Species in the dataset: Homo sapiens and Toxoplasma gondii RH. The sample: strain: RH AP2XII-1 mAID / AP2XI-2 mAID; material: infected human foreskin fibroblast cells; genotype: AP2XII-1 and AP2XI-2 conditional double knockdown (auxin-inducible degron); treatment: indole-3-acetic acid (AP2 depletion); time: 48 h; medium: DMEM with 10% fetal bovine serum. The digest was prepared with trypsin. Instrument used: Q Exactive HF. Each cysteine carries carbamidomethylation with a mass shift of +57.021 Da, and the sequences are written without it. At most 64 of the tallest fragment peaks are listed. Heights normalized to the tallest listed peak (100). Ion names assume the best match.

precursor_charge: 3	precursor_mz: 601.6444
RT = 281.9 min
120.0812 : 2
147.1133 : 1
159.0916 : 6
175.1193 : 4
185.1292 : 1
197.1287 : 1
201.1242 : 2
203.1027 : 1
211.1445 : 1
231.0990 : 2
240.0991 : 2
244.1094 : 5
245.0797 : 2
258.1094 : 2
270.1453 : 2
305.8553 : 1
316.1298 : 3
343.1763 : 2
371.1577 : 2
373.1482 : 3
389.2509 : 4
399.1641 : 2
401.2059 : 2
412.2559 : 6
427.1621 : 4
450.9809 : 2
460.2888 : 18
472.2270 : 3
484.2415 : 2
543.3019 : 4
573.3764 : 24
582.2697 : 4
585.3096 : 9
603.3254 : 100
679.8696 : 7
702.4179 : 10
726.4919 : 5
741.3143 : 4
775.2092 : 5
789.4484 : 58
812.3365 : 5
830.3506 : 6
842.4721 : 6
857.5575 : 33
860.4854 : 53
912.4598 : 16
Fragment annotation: 175.12: y(1), 389.25: y(3), 460.29: y(4), 573.38: y(5), 702.42: y(6), 789.45: y(7), 860.49: y(8), 830.35: b(9), 842.47: y(8)-18, 812.34: b(9)-18, 185.13: internal AL, 201.12: internal VT, 245.08: internal DE, 258.11: internal AAD, 401.21: internal TDAL
Best candidate: GAADEVTDALASELATLR
Estimated confidence: fairly confident, 90%
Alternative assignments: nothing close
Molecular formula: C75H127N21O30
Calculated monoisotopic mass: 1801.9058 Da
Intensity explained: 45%
Backbone bonds with an ion: 8 of 17
From protein: THUMP domain-containing protein (BN1205_021690, A0A0F7V4I0)
Location: 73-90
Organism: Toxoplasma gondii
Neutral mass: 1801.911 Da
Order taken from the database: G1-A9, T16-L17